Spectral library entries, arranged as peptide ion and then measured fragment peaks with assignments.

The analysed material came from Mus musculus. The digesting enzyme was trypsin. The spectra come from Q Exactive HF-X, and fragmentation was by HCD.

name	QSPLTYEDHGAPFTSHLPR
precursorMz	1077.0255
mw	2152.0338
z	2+
质荷比 | 相对强度 | 归属
----- | ----- | -----
171.077 | 0.01 | 
175.119 | 0.06 | y1
183.149 | 0.02 | 
188.104 | 0.01 | a2
198.087 | 0.02 | b2-H2O
199.072 | 0.01 | b2-NH3
216.099 | 0.03 | b2
230.078 | 0.02 | 
272.172 | 0.22 | y2
294.181 | 0.03 | int. PLT-H2O
296.124 | 0.04 | b3-NH3
312.191 | 0.04 | int. PLT
313.152 | 0.01 | b3
358.136 | 0.02 | 
381.214 | 0.03 | 
385.256 | 0.07 | y3
408.225 | 0.02 | b4-H2O
409.207 | 0.03 | b4-NH3
426.235 | 0.02 | b4
435.233 | 0.05 | int. SHLP
491.263 | 0.02 | 
492.247 | 0.05 | 
509.187 | 0.02 | int. TYED
509.274 | 0.02 | b5-H2O
510.260 | 0.05 | b5-NH3
514.312 | 0.03 | 
522.323 | 0.03 | 
574.212 | 0.02 | 
604.296 | 0.02 | int. PLTYE
609.346 | 0.05 | y5
610.323 | 0.08 | y11²⁺
655.314 | 0.03 | 
672.332 | 0.02 | b6-H2O
700.369 | 0.02 | 
710.397 | 0.04 | y6
719.326 | 0.06 | int. PLTYED
769.352 | 0.03 | 
813.886 | 0.04 | y14²⁺
819.403 | 0.06 | 
864.409 | 0.09 | y15²⁺
869.460 | 0.18 | 
916.406 | 0.06 | b8-H2O
954.516 | 0.38 | y8
969.482 | 0.27 | y17²⁺
1068.021 | 0.32 | precursor-H2O²⁺
1068.514 | 1.00 | precursor-NH3²⁺
1111.469 | 0.05 | b10-NH3
1159.025 | 0.03 | 
1181.521 | 0.03 | b11-H2O
1182.509 | 0.10 | b11-NH3
1199.531 | 0.05 | b11
1210.063 | 0.02 | 
1219.634 | 0.25 | y11
1249.550 | 0.02 | 
1313.598 | 0.02 | 
1317.673 | 0.01 | 
1334.656 | 0.12 | y12
1399.717 | 0.02 | 
1445.668 | 0.02 | 
1446.657 | 0.02 | 
1463.702 | 0.10 | y13
1465.683 | 0.02 | 
1626.767 | 0.08 | y14
1637.786 | 0.02 | 
1727.804 | 0.05 | y15
1751.800 | 0.02 | 
1837.891 | 0.01 | 
1864.860 | 0.03 | b17-NH3
1881.875 | 0.02 | b17
1937.932 | 0.02 | y17
END
Chance of being right: 99%

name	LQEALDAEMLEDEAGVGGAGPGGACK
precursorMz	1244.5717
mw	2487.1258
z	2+
质荷比 | 相对强度 | 归属
----- | ----- | -----
175.118 | 0.03 | 
183.149 | 0.02 | 
185.128 | 0.03 | int. AL
187.071 | 0.02 | int. DA
197.128 | 0.02 | 
199.180 | 0.01 | 
201.087 | 0.07 | int. EA
225.123 | 0.09 | b2-NH3
242.150 | 0.41 | b2
250.121 | 0.07 | y2
258.108 | 0.11 | int. QE
274.103 | 0.13 | 
300.155 | 0.06 | int. ALD
314.171 | 0.09 | int. EAL
329.145 | 0.15 | int. QEA
371.192 | 0.26 | b3
378.181 | 0.08 | y4
397.212 | 0.06 | 
411.187 | 0.07 | 
425.204 | 0.12 | b4-NH3
429.198 | 0.12 | int. EALD
442.230 | 0.29 | b4
482.224 | 0.04 | 
527.319 | 0.08 | a5
532.256 | 0.36 | y6
555.317 | 0.10 | b5
557.255 | 0.08 | y14-NH3²⁺
589.276 | 0.62 | y7
611.266 | 0.07 | 
621.360 | 0.08 | 
628.298 | 0.07 | 
629.281 | 0.09 | 
660.313 | 0.16 | y8
670.342 | 0.12 | b6
717.335 | 0.25 | y9
741.383 | 0.10 | b7
757.337 | 0.08 | y10-NH3
774.356 | 1.00 | y10
811.470 | 0.06 | 
870.419 | 0.18 | b8
873.419 | 0.23 | y11
888.373 | 0.05 | 
930.444 | 0.60 | y12
938.488 | 0.05 | 
983.466 | 0.06 | 
984.441 | 0.04 | b9-NH3
1001.477 | 0.46 | 
1038.183 | 0.05 | 
1073.580 | 0.05 | 
1074.555 | 0.04 | 
1114.543 | 0.07 | b10
1130.523 | 0.29 | y14
1149.594 | 0.09 | 
1227.568 | 0.06 | 
1246.555 | 0.22 | 
1356.578 | 0.09 | y16-H2O
1358.601 | 0.04 | b12
1374.596 | 0.49 | y16
1427.678 | 0.03 | 
1469.662 | 0.04 | b13-H2O
1487.679 | 0.43 | b13
1547.729 | 0.04 | 
1556.250 | 0.11 | 
1558.712 | 0.04 | b14
1601.688 | 0.04 | y18-NH3
1618.722 | 0.39 | y18
1621.906 | 0.07 | 
1729.758 | 0.05 | y19-H2O
1730.737 | 0.04 | y19-NH3
1747.772 | 0.22 | y19
1800.814 | 0.02 | y20-H2O
1801.791 | 0.02 | y20-NH3
1818.813 | 0.21 | y20
1820.782 | 0.09 | 
1915.808 | 0.04 | y21-H2O
1933.833 | 0.26 | y21
2046.918 | 0.10 | y22
2117.917 | 0.04 | y23
2246.958 | 0.04 | y24
END
Chance of being right: 99%